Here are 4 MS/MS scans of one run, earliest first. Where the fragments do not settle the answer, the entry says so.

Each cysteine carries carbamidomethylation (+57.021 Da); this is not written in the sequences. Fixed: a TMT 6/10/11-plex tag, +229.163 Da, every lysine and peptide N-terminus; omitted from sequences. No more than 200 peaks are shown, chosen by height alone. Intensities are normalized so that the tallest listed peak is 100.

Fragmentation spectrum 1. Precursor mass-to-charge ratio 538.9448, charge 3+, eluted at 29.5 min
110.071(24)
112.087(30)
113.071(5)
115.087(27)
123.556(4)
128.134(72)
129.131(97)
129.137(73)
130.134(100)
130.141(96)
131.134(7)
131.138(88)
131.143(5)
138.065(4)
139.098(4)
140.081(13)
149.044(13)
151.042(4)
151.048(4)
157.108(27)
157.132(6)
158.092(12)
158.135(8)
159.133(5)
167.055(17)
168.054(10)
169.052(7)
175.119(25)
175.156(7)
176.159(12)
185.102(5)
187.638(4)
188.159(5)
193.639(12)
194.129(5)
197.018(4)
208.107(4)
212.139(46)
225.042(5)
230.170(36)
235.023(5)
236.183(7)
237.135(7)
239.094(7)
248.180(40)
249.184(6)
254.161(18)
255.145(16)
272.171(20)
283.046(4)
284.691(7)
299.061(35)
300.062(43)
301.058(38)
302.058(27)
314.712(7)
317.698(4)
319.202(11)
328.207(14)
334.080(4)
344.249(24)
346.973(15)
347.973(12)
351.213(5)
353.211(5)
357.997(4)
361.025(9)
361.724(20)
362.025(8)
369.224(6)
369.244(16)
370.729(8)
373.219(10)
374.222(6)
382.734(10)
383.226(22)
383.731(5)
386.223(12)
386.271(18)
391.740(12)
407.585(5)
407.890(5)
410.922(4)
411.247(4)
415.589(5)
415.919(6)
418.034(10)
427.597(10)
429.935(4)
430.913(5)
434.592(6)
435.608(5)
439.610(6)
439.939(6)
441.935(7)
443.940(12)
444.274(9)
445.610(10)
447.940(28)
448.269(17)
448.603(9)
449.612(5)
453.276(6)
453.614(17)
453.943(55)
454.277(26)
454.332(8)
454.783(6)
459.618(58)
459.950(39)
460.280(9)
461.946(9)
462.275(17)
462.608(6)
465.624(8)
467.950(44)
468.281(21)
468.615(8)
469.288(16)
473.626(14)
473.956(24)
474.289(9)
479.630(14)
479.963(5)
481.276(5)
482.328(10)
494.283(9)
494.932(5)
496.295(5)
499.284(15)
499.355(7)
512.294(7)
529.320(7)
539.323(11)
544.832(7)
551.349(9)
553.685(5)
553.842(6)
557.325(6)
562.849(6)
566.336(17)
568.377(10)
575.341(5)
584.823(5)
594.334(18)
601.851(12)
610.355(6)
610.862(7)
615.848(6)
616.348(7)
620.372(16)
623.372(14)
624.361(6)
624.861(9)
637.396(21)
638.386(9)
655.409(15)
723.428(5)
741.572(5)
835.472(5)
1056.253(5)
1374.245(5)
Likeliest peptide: RLS(ph)S(ph)PRTRPR
Probability correct: 0.80
Close rivals: RLSS(ph)PRT(ph)RPR (confidence 0.05)
The doubt is over which residue is modified.
Peak labels (best match): 112.087 (immonium R-17), 128.134 (reporter), 129.131 (reporter), 129.137 (reporter), 130.134 (reporter), 130.141 (reporter), 131.134 (reporter), 131.138 (reporter), 131.143 (reporter), 157.108 (y(1)-18), 158.092 (y(1)-17), 175.119 (y(1)), 193.639 (b(1)^2), 230.170 (tag ion), 254.161 (y(2)-18), 255.145 (y(2)-17), 272.171 (y(2)), 284.691 (b(3)-98^2), 382.734 (y(6)-18^2), 383.226 (y(6)-17^2), 383.731 (y(6)-17^2 iso1), 386.271 (b(1)), 391.740 (y(6)^2), 411.247 (y(3)-17), 482.328 (b(2)-17), 499.355 (b(2)), 512.294 (y(4)-17), 529.320 (y(4)), 568.377 (b(3)-98)

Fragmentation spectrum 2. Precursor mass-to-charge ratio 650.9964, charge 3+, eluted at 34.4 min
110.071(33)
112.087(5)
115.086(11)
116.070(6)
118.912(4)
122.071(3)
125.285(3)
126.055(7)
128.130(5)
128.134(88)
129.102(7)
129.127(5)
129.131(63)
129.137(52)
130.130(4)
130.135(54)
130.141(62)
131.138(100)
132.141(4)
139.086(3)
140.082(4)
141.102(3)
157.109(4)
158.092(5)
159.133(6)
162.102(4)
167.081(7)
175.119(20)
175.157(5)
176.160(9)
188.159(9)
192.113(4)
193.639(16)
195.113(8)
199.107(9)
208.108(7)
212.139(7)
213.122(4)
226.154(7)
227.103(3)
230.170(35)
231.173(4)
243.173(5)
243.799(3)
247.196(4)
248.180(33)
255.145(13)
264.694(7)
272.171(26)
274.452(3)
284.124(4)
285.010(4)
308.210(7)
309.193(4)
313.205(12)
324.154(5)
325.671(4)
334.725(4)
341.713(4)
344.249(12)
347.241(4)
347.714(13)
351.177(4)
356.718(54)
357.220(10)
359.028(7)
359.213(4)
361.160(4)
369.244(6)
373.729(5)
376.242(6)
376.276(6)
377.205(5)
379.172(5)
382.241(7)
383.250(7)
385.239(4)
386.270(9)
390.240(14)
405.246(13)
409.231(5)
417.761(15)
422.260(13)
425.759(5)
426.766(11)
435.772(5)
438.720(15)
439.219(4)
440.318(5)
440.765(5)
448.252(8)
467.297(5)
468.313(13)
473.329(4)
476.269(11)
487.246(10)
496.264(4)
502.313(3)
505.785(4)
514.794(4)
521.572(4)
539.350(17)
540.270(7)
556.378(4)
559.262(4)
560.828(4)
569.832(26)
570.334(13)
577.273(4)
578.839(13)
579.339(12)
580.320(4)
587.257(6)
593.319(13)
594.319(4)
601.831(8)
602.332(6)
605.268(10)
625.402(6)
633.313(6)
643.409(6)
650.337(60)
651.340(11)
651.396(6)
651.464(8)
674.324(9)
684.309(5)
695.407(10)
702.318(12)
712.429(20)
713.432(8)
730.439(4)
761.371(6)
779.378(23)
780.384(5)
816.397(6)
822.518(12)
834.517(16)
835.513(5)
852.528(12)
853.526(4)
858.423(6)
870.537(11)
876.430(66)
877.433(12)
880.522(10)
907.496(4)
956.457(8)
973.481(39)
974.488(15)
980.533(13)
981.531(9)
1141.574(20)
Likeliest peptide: RVASS(ph)PAPPEGPSHPR
Probability correct: 0.85
Close rivals: RVAS(ph)SPAPPEGPSHPR (confidence 0.10)
The doubt is over which residue is modified.
Peak labels (best match): 110.071 (immonium H), 112.087 (immonium R-17), 128.130 (reporter), 128.134 (reporter), 129.127 (reporter), 129.131 (reporter), 129.137 (reporter), 130.130 (reporter), 130.135 (reporter), 130.141 (reporter), 131.138 (reporter), 132.141 (reporter iso1), 157.109 (y(1)-18), 158.092 (y(1)-17), 175.119 (y(1)), 193.639 (b(1)^2), 195.113 (int. PP), 199.107 (int. PE-28), 227.103 (int. PE), 230.170 (tag ion), 231.173 (tag ion iso1), 243.173 (b(2)^2), 255.145 (y(2)-17), 272.171 (y(2)), 284.124 (int. PEG), 313.205 (b(4)-18^2), 324.154 (int. PPE), 325.671 (y(6)^2), 356.718 (b(5)-98^2), 357.220 (b(5)-98^2 iso1), 379.172 (int. GPSH), 386.270 (b(1)), 405.246 (b(6)-98^2), 409.231 (y(3)), 438.720 (y(8)^2), 439.219 (y(8)^2 iso1), 440.765 (b(7)-98^2), 468.313 (b(2)-17), 487.246 (y(9)^2), 496.264 (y(4)), 539.350 (b(3)-17), 556.378 (b(3)), 593.319 (y(5)), 594.319 (y(5) iso1), 605.268 (int. PEGPSH), 625.402 (b(4)-18), 633.313 (y(6)-17), 643.409 (b(4)), 712.429 (b(5)-98), 713.432 (b(5)-98 iso1), 761.371 (y(7)-18), 779.378 (y(7)), 780.384 (y(7) iso1), 858.423 (y(8)-18), 876.430 (y(8)), 877.433 (y(8) iso1), 880.522 (b(7)-98), 956.457 (y(9)-17), 973.481 (y(9)), 974.488 (y(9) iso1), 1141.574 (y(11))

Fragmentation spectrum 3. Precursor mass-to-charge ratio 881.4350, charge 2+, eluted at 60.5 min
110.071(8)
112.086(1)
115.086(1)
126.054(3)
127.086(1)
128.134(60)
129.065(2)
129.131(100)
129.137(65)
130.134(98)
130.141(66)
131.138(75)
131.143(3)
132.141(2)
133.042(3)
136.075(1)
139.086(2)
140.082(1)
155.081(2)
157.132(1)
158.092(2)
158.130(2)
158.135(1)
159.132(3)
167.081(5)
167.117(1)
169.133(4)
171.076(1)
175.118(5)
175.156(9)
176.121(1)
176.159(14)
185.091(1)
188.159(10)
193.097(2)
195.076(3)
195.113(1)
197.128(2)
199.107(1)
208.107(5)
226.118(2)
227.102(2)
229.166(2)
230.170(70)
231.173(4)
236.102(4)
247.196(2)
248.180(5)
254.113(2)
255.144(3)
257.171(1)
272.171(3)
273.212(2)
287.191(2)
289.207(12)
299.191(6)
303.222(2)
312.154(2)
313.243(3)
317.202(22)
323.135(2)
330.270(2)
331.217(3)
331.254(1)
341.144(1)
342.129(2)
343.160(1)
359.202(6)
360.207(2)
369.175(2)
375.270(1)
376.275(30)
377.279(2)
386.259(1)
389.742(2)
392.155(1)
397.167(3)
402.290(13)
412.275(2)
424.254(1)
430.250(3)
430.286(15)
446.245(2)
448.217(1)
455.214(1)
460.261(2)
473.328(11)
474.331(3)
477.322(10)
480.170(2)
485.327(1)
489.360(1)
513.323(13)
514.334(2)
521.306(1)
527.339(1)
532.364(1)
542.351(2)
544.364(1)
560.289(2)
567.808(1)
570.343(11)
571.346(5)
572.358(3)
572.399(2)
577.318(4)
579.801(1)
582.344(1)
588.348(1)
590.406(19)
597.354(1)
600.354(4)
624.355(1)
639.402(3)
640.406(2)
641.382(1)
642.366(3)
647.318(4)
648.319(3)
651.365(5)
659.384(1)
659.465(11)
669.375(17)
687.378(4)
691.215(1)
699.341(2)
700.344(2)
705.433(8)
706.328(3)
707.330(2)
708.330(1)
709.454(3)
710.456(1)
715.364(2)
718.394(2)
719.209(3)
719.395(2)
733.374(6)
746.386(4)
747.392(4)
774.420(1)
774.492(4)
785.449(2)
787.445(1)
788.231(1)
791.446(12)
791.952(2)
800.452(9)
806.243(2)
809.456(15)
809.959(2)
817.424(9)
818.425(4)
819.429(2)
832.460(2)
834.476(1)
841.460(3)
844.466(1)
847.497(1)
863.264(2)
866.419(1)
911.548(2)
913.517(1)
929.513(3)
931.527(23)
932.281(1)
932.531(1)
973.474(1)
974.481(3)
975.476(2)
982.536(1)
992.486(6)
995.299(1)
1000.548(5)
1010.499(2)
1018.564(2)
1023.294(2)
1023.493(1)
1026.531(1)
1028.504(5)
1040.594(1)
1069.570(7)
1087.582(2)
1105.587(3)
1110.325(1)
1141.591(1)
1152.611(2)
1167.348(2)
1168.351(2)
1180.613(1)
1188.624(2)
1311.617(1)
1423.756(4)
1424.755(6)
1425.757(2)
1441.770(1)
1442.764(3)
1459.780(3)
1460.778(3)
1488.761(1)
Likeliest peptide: SLM(ox)SS(ph)PEDLTK
Probability correct: 0.50
Close rivals: SLM(ox)S(ph)SPEDLTK (confidence 0.35)
The doubt is over which residue is modified.
Peak labels (best match): 128.134 (reporter), 129.131 (reporter), 129.137 (reporter), 130.134 (reporter), 130.141 (reporter), 131.138 (reporter), 131.143 (reporter), 132.141 (reporter iso1), 230.170 (tag ion), 231.173 (tag ion iso1), 289.207 (a(1)), 317.202 (b(1)), 342.129 (int. PED), 376.275 (y(1)), 377.279 (y(1) iso1), 402.290 (a(2)), 412.275 (b(2)-18), 430.286 (b(2)), 455.214 (int. PEDL), 477.322 (y(2)), 513.323 (b(3)-64), 572.399 (y(3)-18), 577.318 (b(3)), 590.406 (y(3)), 600.354 (b(4)-64), 705.433 (y(4)), 733.374 (b(5)-98), 834.476 (y(5)), 913.517 (y(6)-18), 931.527 (y(6)), 932.531 (y(6) iso1), 1000.548 (y(7)-98), 1087.582 (y(8)-98)

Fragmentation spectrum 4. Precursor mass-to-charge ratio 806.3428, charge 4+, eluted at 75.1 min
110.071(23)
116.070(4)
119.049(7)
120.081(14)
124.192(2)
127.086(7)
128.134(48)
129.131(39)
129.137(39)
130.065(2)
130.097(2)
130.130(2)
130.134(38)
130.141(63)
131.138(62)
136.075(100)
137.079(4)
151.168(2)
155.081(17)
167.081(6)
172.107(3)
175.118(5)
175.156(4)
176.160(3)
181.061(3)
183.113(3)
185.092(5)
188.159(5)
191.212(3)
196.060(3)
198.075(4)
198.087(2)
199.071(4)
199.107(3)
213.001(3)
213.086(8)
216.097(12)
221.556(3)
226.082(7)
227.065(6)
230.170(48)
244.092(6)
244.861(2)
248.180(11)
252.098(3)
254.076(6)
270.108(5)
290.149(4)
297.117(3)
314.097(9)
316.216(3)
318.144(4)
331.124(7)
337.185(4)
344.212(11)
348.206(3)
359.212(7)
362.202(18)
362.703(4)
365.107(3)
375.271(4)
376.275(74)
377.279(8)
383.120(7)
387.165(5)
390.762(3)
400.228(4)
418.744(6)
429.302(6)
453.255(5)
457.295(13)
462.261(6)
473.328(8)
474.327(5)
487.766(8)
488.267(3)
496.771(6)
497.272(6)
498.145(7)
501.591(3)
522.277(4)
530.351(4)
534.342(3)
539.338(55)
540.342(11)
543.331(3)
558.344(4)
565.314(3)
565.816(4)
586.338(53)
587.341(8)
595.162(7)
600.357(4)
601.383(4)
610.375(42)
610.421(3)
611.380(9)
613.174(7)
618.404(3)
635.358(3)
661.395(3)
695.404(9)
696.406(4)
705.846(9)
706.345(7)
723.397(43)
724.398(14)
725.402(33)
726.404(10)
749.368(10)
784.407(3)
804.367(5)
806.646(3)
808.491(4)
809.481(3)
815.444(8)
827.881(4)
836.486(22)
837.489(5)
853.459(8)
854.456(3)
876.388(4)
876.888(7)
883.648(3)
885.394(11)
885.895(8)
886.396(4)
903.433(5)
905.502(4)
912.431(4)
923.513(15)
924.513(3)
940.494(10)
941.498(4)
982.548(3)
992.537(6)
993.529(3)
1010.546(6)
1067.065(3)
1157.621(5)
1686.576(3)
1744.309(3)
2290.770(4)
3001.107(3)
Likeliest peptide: NLEHLSSFS(ph)S(ph)DEDDPGYSQDAYK
Probability correct: 0.45
Close rivals: NLEHLSSFS(ph)SDEDDPGY(ph)SQDAYK (confidence 0.25); NLEHLSSFSS(ph)DEDDPGY(ph)SQDAYK (confidence 0.20)
The doubt is over which residue is modified.
Peak labels (best match): 110.071 (immonium H), 120.081 (immonium F), 127.086 (int. PG-28), 128.134 (reporter), 129.131 (reporter), 129.137 (reporter), 130.130 (reporter), 130.134 (reporter), 130.141 (reporter), 131.138 (reporter), 136.075 (immonium Y), 137.079 (immonium Y iso1), 155.081 (int. PG), 185.092 (int. DP-28), 198.087 (int. SQ-18), 213.086 (int. DP), 216.097 (int. SQ), 230.170 (tag ion), 244.092 (int. QD), 270.108 (int. DPG), 316.216 (a(1)), 318.144 (int. PGY), 331.124 (int. SQD), 344.212 (b(1)), 362.202 (b(4)^2), 362.703 (b(4)^2 iso1), 376.275 (y(1)), 377.279 (y(1) iso1), 418.744 (b(5)^2), 429.302 (a(2)), 453.255 (b(6)-18^2), 457.295 (b(2)), 462.261 (b(6)^2), 496.771 (b(7)-18^2), 497.272 (b(7)-18^2 iso1), 539.338 (y(2)), 540.342 (y(2) iso1), 558.344 (a(3)), 586.338 (b(3)), 587.341 (b(3) iso1), 610.375 (y(3)), 611.380 (y(3) iso1), 695.404 (a(4)), 696.406 (a(4) iso1), 723.397 (b(4)), 724.398 (b(4) iso1), 725.402 (y(4)), 726.404 (y(4) iso1), 808.491 (a(5)), 836.486 (b(5)), 837.489 (b(5) iso1), 853.459 (y(5)), 854.456 (y(5) iso1), 905.502 (b(6)-18), 923.513 (b(6)), 924.513 (b(6) iso1), 940.494 (y(6)), 941.498 (y(6) iso1), 982.548 (a(7)), 992.537 (b(7)-18), 1010.546 (b(7)), 1157.621 (b(8))

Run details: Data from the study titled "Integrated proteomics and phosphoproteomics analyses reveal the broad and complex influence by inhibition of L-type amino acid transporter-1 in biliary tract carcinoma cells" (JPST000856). The sample was sourced from Homo sapiens. Recorded for this sample: strain: KKU-100; material: biliary tract cancer cells; extract: IMAC phosphopeptide enrichment. For digestion, trypsin was used. The experiment used Q Exactive as its mass spectrometer.